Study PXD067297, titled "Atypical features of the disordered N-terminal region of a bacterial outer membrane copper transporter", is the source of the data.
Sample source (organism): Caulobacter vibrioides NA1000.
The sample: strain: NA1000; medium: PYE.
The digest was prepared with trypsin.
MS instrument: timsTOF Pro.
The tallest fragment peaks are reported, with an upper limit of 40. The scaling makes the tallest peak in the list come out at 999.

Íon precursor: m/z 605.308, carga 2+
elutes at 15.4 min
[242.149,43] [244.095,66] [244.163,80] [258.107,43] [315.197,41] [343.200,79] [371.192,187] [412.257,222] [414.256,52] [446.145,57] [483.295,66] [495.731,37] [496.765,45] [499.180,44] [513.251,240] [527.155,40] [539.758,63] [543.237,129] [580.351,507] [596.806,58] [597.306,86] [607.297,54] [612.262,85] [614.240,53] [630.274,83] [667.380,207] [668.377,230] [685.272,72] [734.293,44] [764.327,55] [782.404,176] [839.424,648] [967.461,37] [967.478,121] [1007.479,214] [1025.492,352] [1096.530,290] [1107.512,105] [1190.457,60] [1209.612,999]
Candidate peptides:
1. LAGEGDSPAPAPK	very strong, 99%
PTMs: none
Share of listed intensity explained: 80%
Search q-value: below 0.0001
From protein: Acetyltransferase component of pyruvate dehydrogenase complex (CCNA_01803, A0A0H3C893)
Residues: 77-89
Observed mass: 1208.601 Da
Order not shown by the fragments: P12-K13
Peaks accounted for: 244.163 (y2), 315.197 (y3), 412.257 (y4), 483.295 (y5), 580.351 (y6), 667.380 (y7), 782.404 (y8), 839.424 (y9), 1025.492 (y11), 513.251 (y11^2), 1096.530 (y12), 242.149 (b3), 371.192 (b4), 543.237 (b6), 630.274 (b7), 1007.479 (y11-H2O), 539.758 (y12-H2O^2), 612.262 (b7-H2O), 343.200 (a4), 596.806 (precursor-NH3^2), 1209.612 (precursor), 244.095 (int(GEG)), 258.107 (int(AGE))